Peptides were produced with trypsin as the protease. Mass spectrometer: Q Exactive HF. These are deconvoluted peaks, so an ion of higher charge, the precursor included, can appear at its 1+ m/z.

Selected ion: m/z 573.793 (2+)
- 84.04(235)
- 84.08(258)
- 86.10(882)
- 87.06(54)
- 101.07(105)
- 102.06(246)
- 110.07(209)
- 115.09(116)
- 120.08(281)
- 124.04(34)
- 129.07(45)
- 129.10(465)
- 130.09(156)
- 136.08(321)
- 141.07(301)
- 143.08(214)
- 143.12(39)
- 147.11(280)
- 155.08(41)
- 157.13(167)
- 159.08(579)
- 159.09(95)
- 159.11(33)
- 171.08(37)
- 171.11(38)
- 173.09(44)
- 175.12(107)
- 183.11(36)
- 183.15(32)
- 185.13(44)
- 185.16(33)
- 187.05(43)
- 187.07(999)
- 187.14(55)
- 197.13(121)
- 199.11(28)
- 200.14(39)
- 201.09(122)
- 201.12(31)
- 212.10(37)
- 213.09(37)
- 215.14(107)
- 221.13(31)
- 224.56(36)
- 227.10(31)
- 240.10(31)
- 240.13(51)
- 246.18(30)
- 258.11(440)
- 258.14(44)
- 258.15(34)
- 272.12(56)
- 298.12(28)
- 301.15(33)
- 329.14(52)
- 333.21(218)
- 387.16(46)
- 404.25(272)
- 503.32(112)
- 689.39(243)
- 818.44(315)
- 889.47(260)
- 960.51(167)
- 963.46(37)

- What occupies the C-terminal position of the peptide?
  The residue is lysine (K).

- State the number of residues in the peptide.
  11 residues.

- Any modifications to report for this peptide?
  No, there is none to report.

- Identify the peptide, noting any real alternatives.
  GEAAEWVASVK
ID confidence: 99%
Could also be: none close

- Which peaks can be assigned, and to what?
  187.07 b(2), 159.08 a(2), 129.10 y(1)-H2O, 258.11 b(3), 818.44 y(7), 147.11 y(1), 404.25 y(4), 889.47 y(8), 84.08 immonium K-NH3, 102.06 immonium E, 689.39 y(6), 84.04 immonium E-H2O, 333.21 y(3), 143.08 int. AA, 960.51 y(9), 130.09 y(1)-NH3, 201.09 int. EA, 115.09 int. AA-CO, 503.32 y(5), 159.09 immonium W, 272.12 int. EAA, 329.14 b(4), 173.09 int. EA-CO, 143.12 int. VA-CO, 171.11 int. VA, 301.15 a(4), 240.10 b(3)-H2O, 246.18 y(2)

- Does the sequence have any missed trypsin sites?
  It has none.

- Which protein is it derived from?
  Dibenzothiophene desulfurization enzyme C (BJF96_g8275, A0A2J8BUJ7), residues 350 to 360.

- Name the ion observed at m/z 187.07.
  What appears at m/z 187.07 is b(2), namely the first 2 residues (GE), charge 1+.

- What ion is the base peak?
  The peak at m/z 187.07 is assigned to b(2), which represents the first 2 residues (GE), charge 1+.